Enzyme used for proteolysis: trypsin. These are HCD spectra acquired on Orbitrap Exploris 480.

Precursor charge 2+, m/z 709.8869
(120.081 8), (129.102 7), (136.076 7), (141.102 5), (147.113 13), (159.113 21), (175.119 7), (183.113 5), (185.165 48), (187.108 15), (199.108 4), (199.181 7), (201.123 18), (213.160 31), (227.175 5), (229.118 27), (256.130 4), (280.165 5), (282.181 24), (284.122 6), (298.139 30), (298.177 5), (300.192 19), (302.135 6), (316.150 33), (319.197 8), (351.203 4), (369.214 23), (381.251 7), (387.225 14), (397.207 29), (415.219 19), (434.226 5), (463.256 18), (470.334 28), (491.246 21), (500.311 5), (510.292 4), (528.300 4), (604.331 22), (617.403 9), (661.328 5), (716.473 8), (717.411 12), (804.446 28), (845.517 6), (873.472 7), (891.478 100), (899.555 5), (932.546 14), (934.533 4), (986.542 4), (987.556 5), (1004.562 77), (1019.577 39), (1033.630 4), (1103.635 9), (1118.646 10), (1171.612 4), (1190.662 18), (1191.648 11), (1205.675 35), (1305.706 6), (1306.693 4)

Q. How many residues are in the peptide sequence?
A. 14 residues long.

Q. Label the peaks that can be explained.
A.
y1-H2O+ 129.102
y1+ 147.113
internal SV-CO 159.113
internal SV 187.108
internal LL-CO 199.181
a2+ 201.123
internal LL 227.175
b2+ 229.118
internal DSV-H2O 284.122
b3-H2O+ 298.139
internal DSV 302.135
b3+ 316.150
y3+ 319.197
a4+ 387.225
b4-H2O+ 397.207
b4+ 415.219
y4+ 434.226
y5+ 491.246
a5+ 500.311
b5-H2O+ 510.292
b5+ 528.300
y6+ 604.331
y7+ 717.411
y8+ 804.446
y9-H2O+ 873.472
y9+ 891.478
y10-H2O+ 986.542
y10+ 1004.562
y11+ 1103.635
y12+ 1190.662

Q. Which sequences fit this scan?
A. LDSVISSLLGDTAK - confident
Likely also present: VLSVSSEVFPLIK (2+, m/z 709.42): b2+ 213.160, b3+ 300.192, y4+ 470.334, y5+ 617.403, y6+ 716.473, y7+ 845.517, y8+ 932.546, y9+ 1019.577, y10+ 1118.646, y11+ 1205.675